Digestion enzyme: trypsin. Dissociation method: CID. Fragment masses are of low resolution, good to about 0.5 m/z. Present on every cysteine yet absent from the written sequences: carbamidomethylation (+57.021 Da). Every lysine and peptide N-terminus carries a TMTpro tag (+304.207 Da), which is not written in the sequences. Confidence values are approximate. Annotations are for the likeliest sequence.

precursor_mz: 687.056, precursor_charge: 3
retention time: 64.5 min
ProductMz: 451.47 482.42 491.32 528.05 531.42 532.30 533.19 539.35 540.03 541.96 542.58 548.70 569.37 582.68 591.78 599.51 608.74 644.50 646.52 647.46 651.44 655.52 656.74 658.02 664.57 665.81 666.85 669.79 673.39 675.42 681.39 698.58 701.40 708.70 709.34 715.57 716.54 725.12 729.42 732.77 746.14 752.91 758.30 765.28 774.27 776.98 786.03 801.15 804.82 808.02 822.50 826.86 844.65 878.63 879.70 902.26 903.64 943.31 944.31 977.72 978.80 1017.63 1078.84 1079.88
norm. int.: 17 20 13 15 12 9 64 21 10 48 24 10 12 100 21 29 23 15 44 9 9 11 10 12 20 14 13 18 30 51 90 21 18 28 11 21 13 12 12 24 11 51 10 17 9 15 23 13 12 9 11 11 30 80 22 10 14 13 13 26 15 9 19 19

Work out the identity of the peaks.
- 531.42: y4
- 533.19: b7-H2O(2+)
- 540.03: y9(2+)
- 541.96: b7(2+)
- 582.68: b8-H2O(2+)
- 591.78: b8(2+)
- 608.74: y10(2+)
- 644.50: y5
- 646.52: b3
- 647.46: b3 isotope
- 681.39: prec-H2O(3+)
- 708.70: b10(2+)
- 715.57: y6
- 765.28: b11(2+)
- 844.65: b5
- 878.63: y7 or b13(2+)
- 943.31: b14(2+)
- 977.72: y8
- 978.80: y8 isotope

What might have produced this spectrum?
EVIPTHTVYALNIER
Confidence: 99%

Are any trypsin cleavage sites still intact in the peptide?
The peptide contains none.